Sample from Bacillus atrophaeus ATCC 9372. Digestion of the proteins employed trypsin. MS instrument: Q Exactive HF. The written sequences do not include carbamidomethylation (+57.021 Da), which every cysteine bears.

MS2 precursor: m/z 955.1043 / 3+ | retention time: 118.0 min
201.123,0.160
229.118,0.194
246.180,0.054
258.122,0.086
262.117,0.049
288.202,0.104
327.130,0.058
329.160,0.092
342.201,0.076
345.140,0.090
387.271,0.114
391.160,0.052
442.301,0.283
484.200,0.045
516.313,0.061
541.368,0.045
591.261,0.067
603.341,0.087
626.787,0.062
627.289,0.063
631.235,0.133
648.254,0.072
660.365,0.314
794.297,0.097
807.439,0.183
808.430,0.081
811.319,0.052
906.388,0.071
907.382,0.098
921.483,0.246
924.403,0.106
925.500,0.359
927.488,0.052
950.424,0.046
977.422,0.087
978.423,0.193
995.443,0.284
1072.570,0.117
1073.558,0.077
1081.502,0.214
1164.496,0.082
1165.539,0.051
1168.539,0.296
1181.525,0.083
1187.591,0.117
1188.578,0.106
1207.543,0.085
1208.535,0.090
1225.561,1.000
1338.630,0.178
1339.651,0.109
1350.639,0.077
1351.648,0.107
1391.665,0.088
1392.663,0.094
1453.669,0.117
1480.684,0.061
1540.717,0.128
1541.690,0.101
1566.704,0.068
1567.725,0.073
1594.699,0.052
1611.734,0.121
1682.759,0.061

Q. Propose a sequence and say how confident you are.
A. QEFNEYLAWAASDIGSCNFGSEVIR, 99%

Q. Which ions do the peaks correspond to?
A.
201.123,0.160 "none"
229.118,0.194 "none"
246.180,0.054 "none"
258.122,0.086 "AW internal"
262.117,0.049 "FN internal"
288.202,0.104 "y2"
327.130,0.058 "none"
329.160,0.092 "AWA internal"
342.201,0.076 "none"
345.140,0.090 "AASD internal"
387.271,0.114 "y3"
391.160,0.052 "EFN internal"
442.301,0.283 "none"
484.200,0.045 "none"
516.313,0.061 "y4"
541.368,0.045 "none"
591.261,0.067 "none"
603.341,0.087 "y5"
626.787,0.062 "none"
627.289,0.063 "none"
631.235,0.133 "b5-NH3"
648.254,0.072 "b5"
660.365,0.314 "y6"
794.297,0.097 "b6-NH3"
807.439,0.183 "y7"
808.430,0.081 "none"
811.319,0.052 "b6"
906.388,0.071 "b7-H2O"
907.382,0.098 "b7-NH3"
921.483,0.246 "y8"
924.403,0.106 "b7"
925.500,0.359 "none"
927.488,0.052 "none"
950.424,0.046 "none"
977.422,0.087 "b8-H2O"
978.423,0.193 "b8-NH3"
995.443,0.284 "b8"
1072.570,0.117 "none"
1073.558,0.077 "none"
1081.502,0.214 "y9"
1164.496,0.082 "b9-NH3"
1165.539,0.051 "none"
1168.539,0.296 "y10"
1181.525,0.083 "b9"
1187.591,0.117 "none"
1188.578,0.106 "none"
1207.543,0.085 "y11-H2O"
1208.535,0.090 "y11-NH3"
1225.561,1.000 "y11"
1338.630,0.178 "y12"
1339.651,0.109 "none"
1350.639,0.077 "none"
1351.648,0.107 "none"
1391.665,0.088 "none"
1392.663,0.094 "none"
1453.669,0.117 "y13"
1480.684,0.061 "none"
1540.717,0.128 "y14"
1541.690,0.101 "none"
1566.704,0.068 "none"
1567.725,0.073 "none"
1594.699,0.052 "y15-NH3"
1611.734,0.121 "y15"
1682.759,0.061 "y16"
Apparently also in the isolation window: DLLSEYDFPGDDVPVVK [z=2] - 229.118 [b2], 246.180 [y2], 342.201 [b3], 442.301 [y4], 541.368 [y5], 925.500 [y9], 1072.570 [y10], 1187.591 [y11]